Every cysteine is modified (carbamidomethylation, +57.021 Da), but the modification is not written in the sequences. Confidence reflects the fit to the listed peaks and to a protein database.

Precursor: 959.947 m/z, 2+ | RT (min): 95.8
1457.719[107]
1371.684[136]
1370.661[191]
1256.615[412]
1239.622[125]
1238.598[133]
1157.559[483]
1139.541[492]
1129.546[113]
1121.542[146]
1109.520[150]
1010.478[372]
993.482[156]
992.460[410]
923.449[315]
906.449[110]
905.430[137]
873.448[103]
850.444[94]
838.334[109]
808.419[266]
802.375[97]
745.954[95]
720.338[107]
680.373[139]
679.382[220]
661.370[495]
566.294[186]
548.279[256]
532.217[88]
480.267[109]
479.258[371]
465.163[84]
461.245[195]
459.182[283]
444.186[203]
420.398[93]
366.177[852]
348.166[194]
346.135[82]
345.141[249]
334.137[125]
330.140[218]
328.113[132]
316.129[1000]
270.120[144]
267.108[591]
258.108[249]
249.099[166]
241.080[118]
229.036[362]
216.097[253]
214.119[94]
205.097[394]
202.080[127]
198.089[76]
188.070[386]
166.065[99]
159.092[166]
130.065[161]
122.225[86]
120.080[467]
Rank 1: EHVISIEDSFVNSQEW
ID confidence: 0.99
Close rivals: none
PTMs: none | Theoretical neutral mass: 1917.8745 Da | Measured neutral mass: 1917.879 Da | Order not fixed by the main ion series: E1-H2, S13-Q14
Ion assignments:
| m/z | ion |
|---|---|
| 120.080 | immonium F |
| 159.092 | immonium W |
| 198.089 | int SQ-H2O |
| 202.080 | int NS |
| 205.097 | y1 |
| 214.119 | int VN |
| 216.097 | int SQ |
| 249.099 | b2-H2O |
| 258.108 | int QE |
| 267.108 | b2 |
| 316.129 | y2-H2O |
| 330.140 | int NSQ |
| 334.137 | y2 |
| 345.141 | int SQE |
| 348.166 | b3-H2O |
| 366.177 | b3 |
| 444.186 | y3-H2O |
| 459.182 | int NSQE |
| 461.245 | b4-H2O |
| 479.258 | b4 |
| 548.279 | b5-H2O |
| 566.294 | b5 |
| 661.370 | b6-H2O |
| 679.382 | b6 |
| 720.338 | b13-H2O++ |
| 808.419 | b7 |
| 905.430 | b8-H2O |
| 923.449 | b8 |
| 992.460 | b9-H2O |
| 1010.478 | b9 |
| 1129.546 | a10 |
| 1139.541 | b10-H2O |
| 1157.559 | b10 |
| 1238.598 | b11-H2O |
| 1256.615 | b11 |
| 1370.661 | b12 |

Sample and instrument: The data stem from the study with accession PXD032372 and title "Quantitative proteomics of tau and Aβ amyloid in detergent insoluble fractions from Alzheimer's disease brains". Organism(s): Homo sapiens. The sample: material: frontal cortex; clinical group: Alzheimer's disease. The peptides result from digestion with trypsin. MS instrument: Orbitrap Eclipse | fragmentation: HCD.